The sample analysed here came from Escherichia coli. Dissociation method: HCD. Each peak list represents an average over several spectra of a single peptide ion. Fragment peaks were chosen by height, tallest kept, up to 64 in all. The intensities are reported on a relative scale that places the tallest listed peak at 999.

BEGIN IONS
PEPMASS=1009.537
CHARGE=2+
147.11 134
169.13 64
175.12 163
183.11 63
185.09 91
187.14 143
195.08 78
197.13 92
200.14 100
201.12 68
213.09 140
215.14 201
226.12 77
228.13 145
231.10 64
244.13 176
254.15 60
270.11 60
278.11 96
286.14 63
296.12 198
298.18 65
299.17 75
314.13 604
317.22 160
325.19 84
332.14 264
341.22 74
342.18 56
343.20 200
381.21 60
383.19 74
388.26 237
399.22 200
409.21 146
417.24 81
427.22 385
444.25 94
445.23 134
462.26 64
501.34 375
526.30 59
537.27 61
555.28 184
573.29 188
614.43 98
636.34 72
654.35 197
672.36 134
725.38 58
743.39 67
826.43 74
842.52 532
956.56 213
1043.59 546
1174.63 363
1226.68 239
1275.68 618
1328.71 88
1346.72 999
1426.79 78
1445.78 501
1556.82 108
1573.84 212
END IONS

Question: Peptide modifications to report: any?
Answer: The answer is no.

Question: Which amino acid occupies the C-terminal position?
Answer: K, lysine.

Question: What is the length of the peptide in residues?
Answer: It has 19 residues.

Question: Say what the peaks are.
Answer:
mz,ion
147.11,y1
187.14,int(TL-CO)
197.13,int(TL-H2O)
200.14,int(QV-CO)
213.09,b2-H2O
215.14,int(TL)
228.13,int(QV)
231.10,b2
299.17,int(QVA)
314.13,b3-H2O
317.22,y3
325.19,int(TLQ-H2O)
332.14,b3
341.22,int(LQV)
342.18,int(PMI)
343.20,int(TLQ)
388.26,y4
417.24,a4
427.22,b4-H2O
444.25,int(TTLQ)
445.23,b4
501.34,y5
526.30,int(PMILA)
555.28,b5-H2O
573.29,b5
614.43,y6
654.35,b6-H2O
672.36,b6
725.38,b7-H2O
743.39,b7
826.43,b8-H2O
842.52,y8
956.56,y9
1043.59,y10
1174.63,y11
1275.68,y12
1328.71,y13-H2O
1346.72,y13
1445.78,y14
1556.82,y15-NH3
1573.84,y15

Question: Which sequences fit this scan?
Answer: ETTLQVATMSNPMILAGLK
Confidence: 99%
Other candidates: none in contention

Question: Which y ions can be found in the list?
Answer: y1, y3, y4, y5, y6, y8, y9, y10, y11, y12, y13, y14 and y15.

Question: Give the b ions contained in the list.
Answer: b2, b3, b4, b5, b6 and b7.

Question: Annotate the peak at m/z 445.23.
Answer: Ion b4 is the peak at m/z 445.23: the first 4 residues (ETTL), charge 1+.